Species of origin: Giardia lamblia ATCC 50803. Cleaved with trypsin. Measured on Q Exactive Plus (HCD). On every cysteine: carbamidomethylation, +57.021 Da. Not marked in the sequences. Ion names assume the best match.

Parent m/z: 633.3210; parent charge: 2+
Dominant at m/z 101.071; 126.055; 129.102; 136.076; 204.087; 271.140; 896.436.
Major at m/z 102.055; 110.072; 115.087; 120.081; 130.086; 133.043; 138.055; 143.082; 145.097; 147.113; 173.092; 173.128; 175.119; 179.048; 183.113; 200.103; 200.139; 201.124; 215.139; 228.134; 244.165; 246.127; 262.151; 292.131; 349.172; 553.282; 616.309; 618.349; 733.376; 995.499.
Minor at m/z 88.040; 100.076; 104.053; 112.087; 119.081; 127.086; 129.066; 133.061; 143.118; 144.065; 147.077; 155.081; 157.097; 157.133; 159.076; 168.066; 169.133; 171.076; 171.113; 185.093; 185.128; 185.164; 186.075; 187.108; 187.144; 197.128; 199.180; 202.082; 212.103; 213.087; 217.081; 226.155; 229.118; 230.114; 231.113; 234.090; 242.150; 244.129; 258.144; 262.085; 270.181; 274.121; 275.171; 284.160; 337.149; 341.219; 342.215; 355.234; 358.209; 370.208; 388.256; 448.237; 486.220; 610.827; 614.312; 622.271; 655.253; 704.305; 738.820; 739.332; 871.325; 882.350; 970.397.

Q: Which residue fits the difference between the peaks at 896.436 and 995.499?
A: With a residue mass of 99.068, valine (V) matches the gap of 99.063.

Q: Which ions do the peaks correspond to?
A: y1 +K = 147.113, y2 +Q = 275.171, y3 +L = 388.256, y5 +TE = 618.349, y6 +D = 733.376, y7 +Y = 896.436, y8 +V = 995.499, b2 +AA = 143.082, b3 +Q = 271.140, b4 +V = 370.208, y1-H2O = 129.102, y1-NH3 = 130.086, y2-NH3 = 258.144, y9-H2O 2+ = 553.282, a2 = 115.087, a4 = 342.215, imm. D = 88.040, imm. Q = 101.071, imm. E = 102.055, imm. Y = 136.076

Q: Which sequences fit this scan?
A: AAQVYDTELQK - high

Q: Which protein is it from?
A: Dynein heavy chain (GL50803_0093736, A8BNB4, Giardia intestinalis), residues 492 to 502.